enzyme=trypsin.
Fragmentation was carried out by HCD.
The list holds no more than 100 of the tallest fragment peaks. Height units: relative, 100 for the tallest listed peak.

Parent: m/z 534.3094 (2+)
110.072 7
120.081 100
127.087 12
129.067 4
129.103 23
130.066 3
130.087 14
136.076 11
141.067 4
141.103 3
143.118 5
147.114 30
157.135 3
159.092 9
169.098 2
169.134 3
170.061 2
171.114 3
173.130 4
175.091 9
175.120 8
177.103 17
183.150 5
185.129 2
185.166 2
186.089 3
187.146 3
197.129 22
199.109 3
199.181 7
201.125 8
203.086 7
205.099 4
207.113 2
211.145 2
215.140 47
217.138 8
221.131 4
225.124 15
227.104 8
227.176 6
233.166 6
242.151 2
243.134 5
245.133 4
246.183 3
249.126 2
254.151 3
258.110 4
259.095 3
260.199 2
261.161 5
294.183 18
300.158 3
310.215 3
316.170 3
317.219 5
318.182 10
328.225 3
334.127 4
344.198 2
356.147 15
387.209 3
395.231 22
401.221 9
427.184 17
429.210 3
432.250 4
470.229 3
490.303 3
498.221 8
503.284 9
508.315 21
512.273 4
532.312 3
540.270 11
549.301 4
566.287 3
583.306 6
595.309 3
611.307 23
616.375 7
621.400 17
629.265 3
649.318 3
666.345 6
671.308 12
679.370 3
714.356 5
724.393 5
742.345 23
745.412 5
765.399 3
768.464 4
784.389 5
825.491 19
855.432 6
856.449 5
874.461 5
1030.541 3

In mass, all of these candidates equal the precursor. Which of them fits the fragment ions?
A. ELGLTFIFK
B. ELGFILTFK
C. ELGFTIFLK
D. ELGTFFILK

It is B, ELGFILTFK.

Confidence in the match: 0.99
Peak labels:
imm F 120.08
y1-H2O 129.10
y1-NH3 130.09
y1 147.11
a2 215.14
b2-H2O 225.12
b2 243.13
y2 294.18
b3 300.16
int ILT-H2O 310.22
int LGF 318.18
int ILT 328.23
y3 395.23
y4-H2O 490.30
y4 508.32
y5 621.40
y6 768.46
y7 825.49